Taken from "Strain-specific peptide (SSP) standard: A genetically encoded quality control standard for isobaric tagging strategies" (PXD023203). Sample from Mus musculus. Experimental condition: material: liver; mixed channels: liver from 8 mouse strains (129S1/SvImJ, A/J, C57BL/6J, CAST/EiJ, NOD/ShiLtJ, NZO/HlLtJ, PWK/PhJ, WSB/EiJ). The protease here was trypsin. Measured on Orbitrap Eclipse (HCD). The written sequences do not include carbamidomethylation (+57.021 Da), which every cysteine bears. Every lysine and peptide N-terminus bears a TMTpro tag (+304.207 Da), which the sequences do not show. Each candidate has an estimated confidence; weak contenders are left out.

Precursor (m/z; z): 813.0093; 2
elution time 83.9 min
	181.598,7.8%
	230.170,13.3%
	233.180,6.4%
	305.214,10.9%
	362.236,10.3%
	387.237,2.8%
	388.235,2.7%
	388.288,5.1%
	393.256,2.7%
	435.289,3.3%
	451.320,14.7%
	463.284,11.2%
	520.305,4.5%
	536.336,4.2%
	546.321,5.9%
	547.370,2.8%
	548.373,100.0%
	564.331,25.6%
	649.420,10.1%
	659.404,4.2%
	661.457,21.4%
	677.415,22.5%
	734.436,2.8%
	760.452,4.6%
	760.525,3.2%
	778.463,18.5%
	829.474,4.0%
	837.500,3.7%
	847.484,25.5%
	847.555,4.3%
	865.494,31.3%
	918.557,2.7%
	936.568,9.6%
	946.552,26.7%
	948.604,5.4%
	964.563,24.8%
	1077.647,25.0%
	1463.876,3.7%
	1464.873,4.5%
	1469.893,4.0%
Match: GTTITSVLPK, 0.99
Modifications: only the fixed ones
Calculated monoisotopic mass: 1624.0057 Da
Protein: Carbamoyl-phosphate synthase [ammonia], mitochondrial (Cps1, Q8C196)
Position in protein: 403-412
Precursor neutral mass: 1624.004 Da
Stretches of unproven order: none
Marked peaks: 451.320 = y1 | 548.373 = y2 | 661.457 = y3 | 760.525 = y4 | 847.555 = y5 | 948.604 = y6 | 362.236 = b1 | 463.284 = b2 | 564.331 = b3 | 677.415 = b4 | 778.463 = b5 | 865.494 = b6 | 964.563 = b7 | 1077.647 = b8 | 546.321 = b3-H2O | 659.404 = b4-H2O | 760.452 = b5-H2O | 847.484 = b6-H2O | 946.552 = b7-H2O | 435.289 = a2 | 536.336 = a3 | 649.420 = a4 | 837.500 = a6 | 936.568 = a7 | 305.214 = whole tag